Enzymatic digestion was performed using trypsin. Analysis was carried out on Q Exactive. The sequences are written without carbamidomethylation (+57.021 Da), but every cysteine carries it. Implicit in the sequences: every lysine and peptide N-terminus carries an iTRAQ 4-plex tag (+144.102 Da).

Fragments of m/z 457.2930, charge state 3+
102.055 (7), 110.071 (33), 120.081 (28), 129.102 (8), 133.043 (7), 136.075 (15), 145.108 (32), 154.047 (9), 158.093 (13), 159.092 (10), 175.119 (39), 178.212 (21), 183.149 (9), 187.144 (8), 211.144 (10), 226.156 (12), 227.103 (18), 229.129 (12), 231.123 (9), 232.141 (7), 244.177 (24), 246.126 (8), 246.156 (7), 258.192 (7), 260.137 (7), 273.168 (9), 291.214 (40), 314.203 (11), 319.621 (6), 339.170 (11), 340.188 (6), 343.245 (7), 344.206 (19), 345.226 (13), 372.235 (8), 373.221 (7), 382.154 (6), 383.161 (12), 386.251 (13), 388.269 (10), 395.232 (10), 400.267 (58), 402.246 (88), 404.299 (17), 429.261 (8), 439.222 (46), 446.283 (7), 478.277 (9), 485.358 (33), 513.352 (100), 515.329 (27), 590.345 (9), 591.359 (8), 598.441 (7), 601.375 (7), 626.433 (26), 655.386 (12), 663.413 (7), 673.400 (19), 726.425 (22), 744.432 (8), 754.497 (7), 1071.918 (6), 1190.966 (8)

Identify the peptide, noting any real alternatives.
VVGLLAGTLGVAR
ID confidence: 99%
Alternative assignments: nothing close

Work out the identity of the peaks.
* 145.108 = tag ion
* 158.093 = y1-NH3
* 175.119 = y1
* 229.129 = y2-NH3
* 244.177 = b1
* 246.156 = y2
* 343.245 = b2
* 345.226 = y3
* 400.267 = b3
* 402.246 = y4
* 429.261 = y9++
* 485.358 = a4
* 513.352 = b4
* 515.329 = y5
* 598.441 = a5
* 626.433 = b5
* 655.386 = y7-H2O
* 673.400 = y7
* 726.425 = y8-H2O
* 744.432 = y8
* 754.497 = b7